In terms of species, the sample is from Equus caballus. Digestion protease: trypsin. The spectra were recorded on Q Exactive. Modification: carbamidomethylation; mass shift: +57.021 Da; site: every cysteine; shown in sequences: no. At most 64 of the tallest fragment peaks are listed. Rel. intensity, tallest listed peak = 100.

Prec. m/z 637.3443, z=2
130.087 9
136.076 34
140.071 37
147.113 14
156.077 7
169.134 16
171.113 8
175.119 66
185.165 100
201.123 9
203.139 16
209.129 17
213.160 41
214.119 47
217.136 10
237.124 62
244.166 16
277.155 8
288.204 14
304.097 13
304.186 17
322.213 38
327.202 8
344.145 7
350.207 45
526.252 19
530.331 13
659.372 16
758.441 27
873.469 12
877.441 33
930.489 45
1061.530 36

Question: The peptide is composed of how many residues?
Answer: 11 residues.

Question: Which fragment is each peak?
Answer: 175.119 -> y1, 185.165 -> a2, 213.160 -> b2, 288.204 -> y2, 304.097 -> internal MGD, 344.145 -> internal DVE, 530.331 -> y4, 659.372 -> y5, 758.441 -> y6, 873.469 -> y7, 930.489 -> y8, 1061.530 -> y9

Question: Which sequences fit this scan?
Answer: VLMGDVEELIR
Probability correct: 0.99

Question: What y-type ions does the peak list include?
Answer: y1, y2, y4, y5, y6, y7, y8 and y9.

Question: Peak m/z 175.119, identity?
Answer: The peak at m/z 175.119 is assigned to y1, which represents the last residue (R), charge 1+.

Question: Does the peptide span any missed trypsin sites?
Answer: No missed sites.